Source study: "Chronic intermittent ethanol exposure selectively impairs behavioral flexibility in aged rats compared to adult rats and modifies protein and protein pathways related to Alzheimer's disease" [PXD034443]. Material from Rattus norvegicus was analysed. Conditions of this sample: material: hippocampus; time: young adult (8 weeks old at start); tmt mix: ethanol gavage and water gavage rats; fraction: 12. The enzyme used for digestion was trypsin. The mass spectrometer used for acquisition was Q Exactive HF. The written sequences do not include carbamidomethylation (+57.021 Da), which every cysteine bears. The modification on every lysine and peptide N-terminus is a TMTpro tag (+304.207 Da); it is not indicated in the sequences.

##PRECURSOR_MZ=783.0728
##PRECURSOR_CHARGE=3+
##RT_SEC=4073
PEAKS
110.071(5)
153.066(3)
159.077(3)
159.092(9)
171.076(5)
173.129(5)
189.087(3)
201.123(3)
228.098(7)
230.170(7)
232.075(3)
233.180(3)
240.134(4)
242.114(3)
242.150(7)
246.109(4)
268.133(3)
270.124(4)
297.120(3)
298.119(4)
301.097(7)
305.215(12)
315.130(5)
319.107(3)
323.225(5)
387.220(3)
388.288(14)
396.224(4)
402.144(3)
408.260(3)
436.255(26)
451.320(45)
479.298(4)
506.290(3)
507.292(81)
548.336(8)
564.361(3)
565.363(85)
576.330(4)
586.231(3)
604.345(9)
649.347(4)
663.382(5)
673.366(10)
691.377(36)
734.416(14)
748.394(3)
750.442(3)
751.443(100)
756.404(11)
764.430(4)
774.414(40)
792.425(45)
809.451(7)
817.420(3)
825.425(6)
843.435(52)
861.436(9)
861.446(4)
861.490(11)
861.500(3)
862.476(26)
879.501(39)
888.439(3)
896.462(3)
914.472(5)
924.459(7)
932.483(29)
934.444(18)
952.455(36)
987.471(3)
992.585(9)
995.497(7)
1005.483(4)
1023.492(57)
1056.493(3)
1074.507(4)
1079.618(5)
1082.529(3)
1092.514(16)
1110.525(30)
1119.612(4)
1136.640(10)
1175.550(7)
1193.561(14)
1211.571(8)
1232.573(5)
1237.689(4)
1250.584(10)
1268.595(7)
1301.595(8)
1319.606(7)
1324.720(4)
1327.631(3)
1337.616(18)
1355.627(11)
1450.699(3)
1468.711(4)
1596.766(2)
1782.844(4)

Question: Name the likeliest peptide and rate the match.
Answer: MAPSTCASTGSLQWNK (0.99)

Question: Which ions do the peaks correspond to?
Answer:
159.08 int AS
159.09 immonium W
171.08 int ST-H2O
173.13 int SL-CO
189.09 int ST
201.12 int SL
228.10 int STG-H2O
232.08 int CA
242.15 int LQ
246.11 int STG
301.10 int CAS-H2O
305.22 tag ion
319.11 int CAS
408.26 a1
436.26 b1
451.32 y1
479.30 a2
507.29 b2
548.34 y2-NH3
565.36 y2
604.35 b3
663.38 a4
673.37 b4-H2O
691.38 b4
734.42 y3-NH3
751.44 y3
764.43 a5
774.41 b5-H2O
792.43 b5
861.49 y4-H2O
862.48 y4-NH3
879.50 y4
924.46 a6
934.44 b6-H2O
952.46 b6
992.59 y5
995.50 a7
1005.48 b7-H2O
1023.49 b7
1079.62 y6
1082.53 a8
1092.51 b8-H2O
1110.53 b8
1119.61 y7-NH3
1136.64 y7
1193.56 b9-H2O
1211.57 b9
1237.69 y8
1250.58 b10-H2O
1268.60 b10
1324.72 y9
1327.63 a11
1337.62 b11-H2O
1355.63 b11
1450.70 b12-H2O
1468.71 b12
1596.77 b13
1782.84 b14

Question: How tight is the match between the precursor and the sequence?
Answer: The mass error is +0.4 ppm, as the calculated m/z is 783.0725.

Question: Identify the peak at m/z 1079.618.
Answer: m/z 1079.618 is identified as y6, representing the last 6 residues (SLQWNK), charge 1+.

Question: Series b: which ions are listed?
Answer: b1, b2, b3, b4, b5, b6, b7, b8, b9, b10, b11, b12, b13 and b14.

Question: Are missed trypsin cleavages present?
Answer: Zero missed sites.